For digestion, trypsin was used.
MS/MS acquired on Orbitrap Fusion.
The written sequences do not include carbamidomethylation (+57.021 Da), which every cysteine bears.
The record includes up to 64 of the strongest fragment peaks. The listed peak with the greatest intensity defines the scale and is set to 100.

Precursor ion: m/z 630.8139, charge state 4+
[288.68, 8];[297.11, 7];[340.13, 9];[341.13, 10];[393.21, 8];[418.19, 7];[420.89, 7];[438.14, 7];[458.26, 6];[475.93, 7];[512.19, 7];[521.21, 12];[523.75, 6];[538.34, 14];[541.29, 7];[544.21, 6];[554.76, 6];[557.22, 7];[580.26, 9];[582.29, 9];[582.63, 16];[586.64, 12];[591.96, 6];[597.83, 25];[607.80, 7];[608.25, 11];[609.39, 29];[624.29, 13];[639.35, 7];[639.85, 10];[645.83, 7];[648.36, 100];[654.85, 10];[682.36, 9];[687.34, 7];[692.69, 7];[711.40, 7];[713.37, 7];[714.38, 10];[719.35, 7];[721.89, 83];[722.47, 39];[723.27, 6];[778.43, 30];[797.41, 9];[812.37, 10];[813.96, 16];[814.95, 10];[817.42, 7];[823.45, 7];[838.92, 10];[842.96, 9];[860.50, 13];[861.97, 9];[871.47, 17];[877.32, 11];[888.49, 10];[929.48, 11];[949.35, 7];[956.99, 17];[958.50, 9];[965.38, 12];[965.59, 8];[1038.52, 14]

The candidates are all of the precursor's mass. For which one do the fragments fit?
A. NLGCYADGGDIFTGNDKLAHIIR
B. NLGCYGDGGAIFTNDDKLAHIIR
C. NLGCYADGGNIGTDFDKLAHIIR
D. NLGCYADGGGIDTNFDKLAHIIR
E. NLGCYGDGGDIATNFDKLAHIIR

NLGCYGDGGAIFTNDDKLAHIIR, choice B. How many b and y ions match? 8 for A, 14 for B, 8 for C, 11 for D and 9 for E.

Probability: 99%
Peak assignments:
- y4, 538.34
- y5, 609.39
- y6, 722.47
- y8, 965.59
- y10^2, 597.83
- y11^2, 648.36
- y12^2, 721.89
- y13^2, 778.43
- y14^2, 813.96
- y18^2, 956.99
- y19^2, 1038.52
- y19^3, 692.69
- b5, 608.25
- b10, 965.38
- y11-H2O^2, 639.35
- y11-NH3^2, 639.85
- y12-NH3^2, 713.37
- y16-H2O^2, 861.97
- b9-NH3, 877.32
- a5, 580.26